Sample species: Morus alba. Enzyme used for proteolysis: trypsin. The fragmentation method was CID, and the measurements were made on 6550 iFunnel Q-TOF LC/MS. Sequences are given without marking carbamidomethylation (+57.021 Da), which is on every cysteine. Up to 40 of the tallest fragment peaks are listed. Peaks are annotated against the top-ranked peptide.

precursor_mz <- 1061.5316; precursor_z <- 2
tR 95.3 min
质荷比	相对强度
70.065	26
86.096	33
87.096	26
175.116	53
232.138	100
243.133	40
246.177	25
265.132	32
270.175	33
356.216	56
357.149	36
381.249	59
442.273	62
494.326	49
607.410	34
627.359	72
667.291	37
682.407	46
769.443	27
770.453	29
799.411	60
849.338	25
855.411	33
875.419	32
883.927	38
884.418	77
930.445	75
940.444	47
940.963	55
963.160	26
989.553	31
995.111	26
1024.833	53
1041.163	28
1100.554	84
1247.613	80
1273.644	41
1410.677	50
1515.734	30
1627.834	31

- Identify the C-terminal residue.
  R = arginine.

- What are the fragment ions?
  imm P at 70.07; imm L/I at 86.10; y1 at 175.12; y2 at 232.14; b2 at 243.13; b3 at 356.22; internal LIGP at 381.25; y4 at 442.27; y6 at 627.36; internal PAMYFG at 667.29; y8 at 799.41; y16^2 at 855.41; b8 at 875.42; y17^2 at 883.93; y9 at 930.45; y11 at 1100.55; y12 at 1247.61; y13 at 1410.68

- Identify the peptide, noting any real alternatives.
  1. ELIGPAMYFGLMGDGQPIGR	very strong

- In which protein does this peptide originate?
  UDP-arabinopyranose mutase (L484_007366, W9QXM6, Morus notabilis), residues 218 to 237 (other genes whose proteins hold it: 2).

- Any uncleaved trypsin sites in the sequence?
  Missed cleavages: none.

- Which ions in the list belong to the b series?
  b2, b3 and b8.

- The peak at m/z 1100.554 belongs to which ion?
  It is y11 at m/z 1100.554: the last 11 residues (GLMGDGQPIGR), charge 1+.